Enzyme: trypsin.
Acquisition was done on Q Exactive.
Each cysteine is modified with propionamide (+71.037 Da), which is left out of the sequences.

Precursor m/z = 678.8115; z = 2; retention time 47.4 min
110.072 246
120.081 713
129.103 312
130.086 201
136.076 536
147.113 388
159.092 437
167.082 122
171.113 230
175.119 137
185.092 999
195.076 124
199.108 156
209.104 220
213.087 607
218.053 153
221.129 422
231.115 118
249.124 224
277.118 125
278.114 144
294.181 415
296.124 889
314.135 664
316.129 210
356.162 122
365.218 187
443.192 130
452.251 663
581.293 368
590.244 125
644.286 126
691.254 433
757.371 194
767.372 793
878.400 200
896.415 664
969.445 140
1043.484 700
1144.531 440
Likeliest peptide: DPTFEWESAFK
Confidence in the match: firm, 99%
Also possible: nothing close
Modifications: none | Elemental formula: C64H85N13O20 | Theoretical neutral mass: 1355.6034 Da | Precursor error: +3.7 ppm | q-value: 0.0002 | Neutral mass: 1355.608 Da | Order not shown by the fragments: D1-P2
Annotation: 147.113 -> y1, 294.181 -> y2, 365.218 -> y3, 452.251 -> y4, 581.293 -> y5, 767.372 -> y6, 896.415 -> y7, 1043.484 -> y8, 1144.531 -> y9, 213.087 -> b2, 314.135 -> b3, 590.244 -> b5, 129.103 -> y1-H2O, 130.086 -> y1-NH3, 878.400 -> y7-H2O, 195.076 -> b2-H2O, 296.124 -> b3-H2O, 443.192 -> b4-H2O, 185.092 -> a2, 171.113 -> internal-PT-CO, 199.108 -> internal-PT, 221.129 -> internal-TF-CO, 231.115 -> internal-TF-H2O, 249.124 -> internal-TF, 277.118 -> internal-FE, 316.129 -> internal-EW, 120.081 -> F immonium, 159.092 -> W immonium